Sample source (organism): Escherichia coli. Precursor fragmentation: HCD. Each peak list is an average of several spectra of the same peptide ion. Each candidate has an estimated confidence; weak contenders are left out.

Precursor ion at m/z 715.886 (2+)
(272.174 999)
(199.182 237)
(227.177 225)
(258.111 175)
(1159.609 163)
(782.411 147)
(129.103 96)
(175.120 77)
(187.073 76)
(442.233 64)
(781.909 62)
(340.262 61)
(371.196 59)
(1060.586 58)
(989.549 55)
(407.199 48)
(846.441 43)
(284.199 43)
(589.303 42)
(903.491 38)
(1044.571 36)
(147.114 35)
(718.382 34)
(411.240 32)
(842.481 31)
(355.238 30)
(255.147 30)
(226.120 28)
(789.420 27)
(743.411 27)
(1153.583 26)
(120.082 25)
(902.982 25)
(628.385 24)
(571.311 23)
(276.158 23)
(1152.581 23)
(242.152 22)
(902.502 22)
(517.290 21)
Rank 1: DAALAFVDKIDPR (0.99)
PTMs: none
Elemental formula: C64H103N17O20
Calculated mass: 1429.7565 Da
Order not fixed by the main ion series: D1-A2, K9-I10
Annotation: Imm-F at 120.082; y1 at 175.120; b2 at 187.073; y2-NH3 at 255.147; b3 at 258.111; y2 at 272.174; b4 at 371.196; b5 at 442.233; b6 at 589.303; y5 at 628.385; y6 at 743.411; y7 at 842.481; y8 at 989.549; b10 at 1044.571; y9 at 1060.586; b11 at 1159.609